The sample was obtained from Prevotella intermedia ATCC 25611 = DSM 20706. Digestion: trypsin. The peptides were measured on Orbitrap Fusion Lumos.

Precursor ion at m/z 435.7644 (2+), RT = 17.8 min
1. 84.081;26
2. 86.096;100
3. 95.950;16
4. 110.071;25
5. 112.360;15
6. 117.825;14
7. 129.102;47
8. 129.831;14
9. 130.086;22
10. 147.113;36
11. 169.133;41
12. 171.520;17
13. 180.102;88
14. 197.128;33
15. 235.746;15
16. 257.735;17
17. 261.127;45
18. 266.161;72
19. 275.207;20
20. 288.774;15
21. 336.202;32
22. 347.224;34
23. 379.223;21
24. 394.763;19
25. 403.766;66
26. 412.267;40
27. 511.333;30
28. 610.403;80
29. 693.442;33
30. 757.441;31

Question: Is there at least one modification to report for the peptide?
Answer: Yes. Modification list: oxidation on M2.

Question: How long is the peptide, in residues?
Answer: 7 residues in total.

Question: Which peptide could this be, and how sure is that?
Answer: LM(ox)VVHKK
Posterior probability: 0.99
Lower-ranked matches: none close

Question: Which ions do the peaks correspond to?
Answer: y1 +K 147.113, y2 +K 275.207, y3 +H 412.267, y4 +V 511.333, y5 +V 610.403, y6 +M(ox) 757.441, y6^2 379.223, b2 +LM(ox) 261.127, y1-H2O 129.102, y1-NH3 130.086, y6-CH4SO 693.442, y6-CH4SO^2 347.224, b2-CH4SO 197.128, parent-CH4SO^2 403.766, internal HK 266.161, internal VVH 336.202, K-NH3 immonium 84.081, L/I immonium 86.096, H immonium 110.071